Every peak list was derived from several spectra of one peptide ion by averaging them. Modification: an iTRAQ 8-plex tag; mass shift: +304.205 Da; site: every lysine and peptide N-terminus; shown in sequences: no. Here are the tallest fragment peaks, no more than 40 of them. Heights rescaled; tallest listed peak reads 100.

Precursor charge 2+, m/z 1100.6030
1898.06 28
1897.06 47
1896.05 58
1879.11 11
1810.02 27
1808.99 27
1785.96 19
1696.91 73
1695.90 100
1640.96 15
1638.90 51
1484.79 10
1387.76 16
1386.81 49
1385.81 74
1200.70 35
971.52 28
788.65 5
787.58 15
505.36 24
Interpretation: SIGPGVGQGTAAGQAVEGIAR (probable, 90%)
Modifications: only the fixed ones
Elemental formula: C86[13C]7H158N29[15N]O31
Calculated monoisotopic mass: 2199.1914 Da
Backbone bonds with an ion: 7 of 20
From protein: ATP synthase subunit c, chloroplastic (atpH, P56760)
Residues: 21-41
Labelled peaks:
1898.06 28 <?>
1897.06 47 <?>
1896.05 58 <?>
1879.11 11 <?>
1810.02 27 <y20 M+1>
1808.99 27 <y20>
1785.96 19 <?>
1696.91 73 <y19 M+1>
1695.90 100 <y19>
1640.96 15 <?>
1638.90 51 <y18>
1484.79 10 <y16>
1387.76 16 <?>
1386.81 49 <y15 M+1>
1385.81 74 <y15>
1200.70 35 <y13>
971.52 28 <y10>
788.65 5 <?>
787.58 15 <a6>
505.36 24 <b2>

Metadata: Sample organism: Arabidopsis thaliana. Ions fragmented via CID. Fragments were measured at unit resolution, so match them within 0.5 m/z.